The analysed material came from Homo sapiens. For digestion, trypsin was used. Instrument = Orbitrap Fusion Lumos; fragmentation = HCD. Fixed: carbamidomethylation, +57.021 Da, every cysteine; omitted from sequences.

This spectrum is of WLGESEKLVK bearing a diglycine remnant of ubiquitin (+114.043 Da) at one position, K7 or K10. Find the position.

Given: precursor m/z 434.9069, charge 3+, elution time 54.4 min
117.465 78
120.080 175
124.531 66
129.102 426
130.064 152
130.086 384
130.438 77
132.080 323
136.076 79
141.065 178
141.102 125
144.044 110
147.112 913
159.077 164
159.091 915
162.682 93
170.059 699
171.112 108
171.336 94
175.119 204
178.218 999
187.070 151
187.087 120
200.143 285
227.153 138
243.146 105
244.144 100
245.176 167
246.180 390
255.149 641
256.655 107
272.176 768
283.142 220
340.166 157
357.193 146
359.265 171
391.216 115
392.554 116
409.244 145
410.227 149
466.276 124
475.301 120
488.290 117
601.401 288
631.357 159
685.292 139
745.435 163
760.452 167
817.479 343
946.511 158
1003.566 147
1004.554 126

It is K7, and not K10, that fits y(1) at 147.112, y(2) at 246.180 and y(3) at 359.265. Localized to K7: WLGESEK(+114.04)LVK.

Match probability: 99%
Assigned peaks: 129.102 (y(1)-H2O); 130.086 (y(1)-NH3); 147.112 (y(1)); 159.091 (immonium W); 246.180 (y(2)); 272.176 (a(2)); 357.193 (b(3)); 359.265 (y(3)); 409.244 (y(6)(2+)); 601.401 (y(4)); 817.479 (y(6)); 946.511 (y(7))